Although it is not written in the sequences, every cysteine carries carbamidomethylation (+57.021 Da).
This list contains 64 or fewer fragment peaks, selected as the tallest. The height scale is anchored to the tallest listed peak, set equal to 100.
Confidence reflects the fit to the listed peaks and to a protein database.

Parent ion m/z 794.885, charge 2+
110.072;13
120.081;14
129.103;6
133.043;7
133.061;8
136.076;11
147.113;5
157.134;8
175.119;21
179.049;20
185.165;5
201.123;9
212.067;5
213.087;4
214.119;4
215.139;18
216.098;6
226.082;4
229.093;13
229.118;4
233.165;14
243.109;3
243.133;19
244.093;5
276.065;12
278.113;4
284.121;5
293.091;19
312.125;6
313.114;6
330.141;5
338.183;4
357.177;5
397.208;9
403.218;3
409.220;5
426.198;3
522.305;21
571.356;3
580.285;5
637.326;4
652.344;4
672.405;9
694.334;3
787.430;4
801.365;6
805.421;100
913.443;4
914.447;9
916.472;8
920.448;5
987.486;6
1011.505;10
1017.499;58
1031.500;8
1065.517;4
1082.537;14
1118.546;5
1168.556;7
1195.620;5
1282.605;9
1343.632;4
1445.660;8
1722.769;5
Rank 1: LENNTPDPADLAYR
Chance of being right: 0.99
PTMs: none | Theoretical neutral mass: 1587.7529 Da | Intensity explained: 53% | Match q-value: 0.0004 | Measured neutral mass: 1587.755 Da
Identified fragments:
y7 805.421
y9 1017.499
y1 175.119
y4 522.305
b2 243.133
a2 215.139
internal NN 229.093
imm Y 136.076
internal PADL 397.208
internal DL-CO 201.123
internal NT 216.098
y10 1118.546
internal NNT 330.141
y8 920.448
b3 357.177
y3 409.220
internal EN 244.093
y2 338.183
internal EN-H2O 226.082
y5 637.326
internal PD 213.087
internal DL 229.118
y7(2+) 403.218

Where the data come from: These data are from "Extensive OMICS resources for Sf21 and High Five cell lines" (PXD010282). The study's record names Spodoptera frugiperda and Trichoplusia ni. The sample: strain: Sf21; material: cells; extract: tryptic peptides, high pH reversed-phase prefractionated; method: MaxQuant Andromeda peak list, HCD FTMS. Enzyme used for proteolysis: trypsin. Charge deconvolution was applied to those fragments whose charge was readable.